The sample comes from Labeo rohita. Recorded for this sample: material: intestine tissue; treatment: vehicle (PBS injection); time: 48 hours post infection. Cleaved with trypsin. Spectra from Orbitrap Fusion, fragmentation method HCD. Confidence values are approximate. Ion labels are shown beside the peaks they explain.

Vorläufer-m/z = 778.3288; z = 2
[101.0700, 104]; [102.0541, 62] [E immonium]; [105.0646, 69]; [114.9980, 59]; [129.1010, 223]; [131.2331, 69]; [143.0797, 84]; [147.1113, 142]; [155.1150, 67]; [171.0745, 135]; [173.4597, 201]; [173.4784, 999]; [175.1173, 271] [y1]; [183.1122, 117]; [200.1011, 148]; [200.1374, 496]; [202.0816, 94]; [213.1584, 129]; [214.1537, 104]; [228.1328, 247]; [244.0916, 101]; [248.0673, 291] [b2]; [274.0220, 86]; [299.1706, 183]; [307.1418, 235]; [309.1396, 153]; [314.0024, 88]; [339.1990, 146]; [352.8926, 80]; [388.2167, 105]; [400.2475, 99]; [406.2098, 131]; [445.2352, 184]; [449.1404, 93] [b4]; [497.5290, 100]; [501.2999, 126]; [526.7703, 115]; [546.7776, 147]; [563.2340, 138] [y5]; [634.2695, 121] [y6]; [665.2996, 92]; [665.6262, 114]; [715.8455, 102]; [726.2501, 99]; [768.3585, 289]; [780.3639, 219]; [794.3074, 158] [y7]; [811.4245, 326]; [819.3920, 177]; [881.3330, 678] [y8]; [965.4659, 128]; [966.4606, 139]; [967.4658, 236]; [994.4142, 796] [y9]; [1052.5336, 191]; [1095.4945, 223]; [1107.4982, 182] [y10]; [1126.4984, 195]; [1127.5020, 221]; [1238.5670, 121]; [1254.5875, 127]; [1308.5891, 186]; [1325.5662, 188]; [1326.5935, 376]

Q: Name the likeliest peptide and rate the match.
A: SC[Carbamidomethyl]SNILSC[Carbamidomethyl]AGSEDR
Confidence in the match: 99%